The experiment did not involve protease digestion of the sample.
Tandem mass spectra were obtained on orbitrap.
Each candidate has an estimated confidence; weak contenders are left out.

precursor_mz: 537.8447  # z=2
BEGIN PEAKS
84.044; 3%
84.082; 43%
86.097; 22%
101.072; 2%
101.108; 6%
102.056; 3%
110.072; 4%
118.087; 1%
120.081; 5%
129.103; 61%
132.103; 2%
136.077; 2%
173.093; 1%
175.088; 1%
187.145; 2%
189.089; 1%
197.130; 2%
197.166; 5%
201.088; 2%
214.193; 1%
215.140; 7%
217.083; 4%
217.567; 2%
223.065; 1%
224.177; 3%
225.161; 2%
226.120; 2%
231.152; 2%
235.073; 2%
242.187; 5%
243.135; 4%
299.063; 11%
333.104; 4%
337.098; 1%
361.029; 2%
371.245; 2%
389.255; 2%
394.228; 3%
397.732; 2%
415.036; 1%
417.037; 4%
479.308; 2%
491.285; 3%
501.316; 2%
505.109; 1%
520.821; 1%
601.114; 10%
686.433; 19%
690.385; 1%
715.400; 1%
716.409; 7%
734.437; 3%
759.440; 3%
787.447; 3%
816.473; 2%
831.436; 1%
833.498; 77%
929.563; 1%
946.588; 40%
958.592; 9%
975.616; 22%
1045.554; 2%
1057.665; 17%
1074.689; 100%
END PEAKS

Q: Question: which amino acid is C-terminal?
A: V, that is, valine.

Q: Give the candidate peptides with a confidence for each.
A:
* KLFGKRLNV (99%)

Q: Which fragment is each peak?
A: immonium K-NH3 = 84.08, immonium L/I = 86.10, a1 = 101.11, y1 = 118.09, immonium F = 120.08, a2 = 214.19, b2-H2O = 224.18, b2-NH3 = 225.16, b2 = 242.19, b3-H2O = 371.25, b3 = 389.26, b8²⁺ = 479.31, y4 = 501.32, y6 = 686.43, y7-NH3 = 816.47, y7 = 833.50, y8-NH3 = 929.56, y8 = 946.59, precursor = 1074.69